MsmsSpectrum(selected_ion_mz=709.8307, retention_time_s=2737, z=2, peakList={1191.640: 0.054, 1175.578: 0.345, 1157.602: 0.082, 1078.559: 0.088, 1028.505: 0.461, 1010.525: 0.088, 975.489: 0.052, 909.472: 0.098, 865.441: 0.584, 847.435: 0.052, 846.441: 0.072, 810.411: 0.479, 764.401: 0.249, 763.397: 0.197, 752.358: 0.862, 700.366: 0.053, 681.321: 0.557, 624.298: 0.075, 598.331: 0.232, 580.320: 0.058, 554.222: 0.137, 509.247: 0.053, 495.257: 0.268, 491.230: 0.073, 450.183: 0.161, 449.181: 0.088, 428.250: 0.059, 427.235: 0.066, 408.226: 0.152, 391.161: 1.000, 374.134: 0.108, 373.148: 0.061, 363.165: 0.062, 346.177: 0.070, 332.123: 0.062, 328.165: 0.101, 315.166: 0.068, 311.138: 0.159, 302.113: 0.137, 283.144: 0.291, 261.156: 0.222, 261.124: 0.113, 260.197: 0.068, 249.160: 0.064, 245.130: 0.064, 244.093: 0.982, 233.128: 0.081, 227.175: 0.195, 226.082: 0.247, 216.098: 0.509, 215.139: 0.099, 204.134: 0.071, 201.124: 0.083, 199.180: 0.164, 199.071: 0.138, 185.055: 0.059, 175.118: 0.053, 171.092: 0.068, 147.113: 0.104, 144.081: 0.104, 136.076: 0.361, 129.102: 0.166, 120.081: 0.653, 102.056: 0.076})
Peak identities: [(391.161, "b3"), (244.093, "b2"), (752.358, "y8"), (120.081, "imm. F"), (865.441, "y9"), (681.321, "y7"), (216.098, "a2"), (1028.505, "y10"), (136.076, "imm. Y"), (1175.578, "y11"), (283.144, "internal FY-CO"), (495.257, "y5"), (226.082, "b2-H2O"), (261.156, "y3"), (129.102, "y1-H2O"), (311.138, "internal FY"), (408.226, "y4"), (554.222, "b4"), (374.134, "b3-NH3"), (147.113, "y1"), (102.056, "imm. E"), (624.298, "y6"), (204.134, "y2"), (363.165, "a3"), (373.148, "b3-H2O"), (847.435, "y9-H2O")]
Top candidate: NEFYIAGESFGGK (99%)
Precursor error: -3.2 ppm
Share of listed intensity explained: 68%
Bond coverage: 11 of 12
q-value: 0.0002
Protein match: Serine carboxypeptidase (PSYICH_LOCUS3884, A0A9P0CPU7)
Location: 186-198
Precursor neutral mass: 1417.647 Da
Likely also present: YPFTVPDAPSAPR, 2+, precursor 709.36. Ions: y1 175.118, b2 261.124, y6 598.331, y8 810.411, y10 1010.525, y11 1157.602

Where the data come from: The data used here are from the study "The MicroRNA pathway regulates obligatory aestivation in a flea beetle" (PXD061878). The sample originates from Psylliodes chrysocephalus. Recorded for this sample: material: whole body, adult females (pool of 4). Cleavage enzyme: trypsin. Instrument = Q Exactive; fragmentation = HCD.